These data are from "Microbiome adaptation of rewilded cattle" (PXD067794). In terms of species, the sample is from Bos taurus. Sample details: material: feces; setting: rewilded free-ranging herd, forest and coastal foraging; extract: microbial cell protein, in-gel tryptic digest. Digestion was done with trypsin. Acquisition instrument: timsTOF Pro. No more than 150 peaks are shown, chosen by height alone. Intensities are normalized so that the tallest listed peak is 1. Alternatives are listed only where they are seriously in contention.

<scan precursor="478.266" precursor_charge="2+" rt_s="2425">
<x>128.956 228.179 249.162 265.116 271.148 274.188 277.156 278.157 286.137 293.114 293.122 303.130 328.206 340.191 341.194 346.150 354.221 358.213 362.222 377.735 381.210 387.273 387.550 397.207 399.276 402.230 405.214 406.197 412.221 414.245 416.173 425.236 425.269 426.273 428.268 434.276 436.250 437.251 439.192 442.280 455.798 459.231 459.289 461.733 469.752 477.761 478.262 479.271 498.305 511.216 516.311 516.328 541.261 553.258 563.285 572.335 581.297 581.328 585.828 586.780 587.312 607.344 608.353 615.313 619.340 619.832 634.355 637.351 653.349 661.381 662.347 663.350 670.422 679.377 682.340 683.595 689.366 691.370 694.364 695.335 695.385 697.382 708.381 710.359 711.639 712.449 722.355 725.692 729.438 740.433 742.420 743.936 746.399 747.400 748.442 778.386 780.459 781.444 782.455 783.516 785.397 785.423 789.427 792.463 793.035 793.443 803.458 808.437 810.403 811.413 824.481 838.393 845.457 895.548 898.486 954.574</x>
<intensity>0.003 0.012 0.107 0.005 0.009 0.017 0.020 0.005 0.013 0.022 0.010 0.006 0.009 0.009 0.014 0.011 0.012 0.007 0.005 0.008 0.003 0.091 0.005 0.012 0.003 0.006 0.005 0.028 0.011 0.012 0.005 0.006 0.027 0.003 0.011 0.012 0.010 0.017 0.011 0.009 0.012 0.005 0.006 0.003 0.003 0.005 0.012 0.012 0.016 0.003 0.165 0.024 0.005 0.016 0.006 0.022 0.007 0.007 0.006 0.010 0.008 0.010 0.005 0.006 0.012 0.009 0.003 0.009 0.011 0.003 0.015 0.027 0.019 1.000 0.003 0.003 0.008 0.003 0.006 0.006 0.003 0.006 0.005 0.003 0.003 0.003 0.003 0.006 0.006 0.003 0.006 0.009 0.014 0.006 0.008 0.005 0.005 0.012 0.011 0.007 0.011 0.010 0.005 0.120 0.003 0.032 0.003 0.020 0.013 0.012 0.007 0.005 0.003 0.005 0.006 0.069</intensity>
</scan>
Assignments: [(679.377, "y5"), (792.463, "y6"), (249.162, "a2"), (387.273, "y3"), (406.197, "b3"), (293.114, "int. EY"), (277.156, "b2"), (274.188, "y2"), (662.347, "y5-17"), (340.191, "y5^2"), (278.157, "b2 13C"), (469.752, "parent-17^2"), (682.340, "b5")]
Best hit: YIEYLVR
Confidence: probable
Also possible: none
Modifications: none
Chemical formula: C46H70N10O12
Cleavages seen: 5 of 6
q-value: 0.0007
Protein match: Collagen alpha-3(VI) chain (COL6A3, E1BB91)
Residues: 2606-2612
Neutral mass: 954.517 Da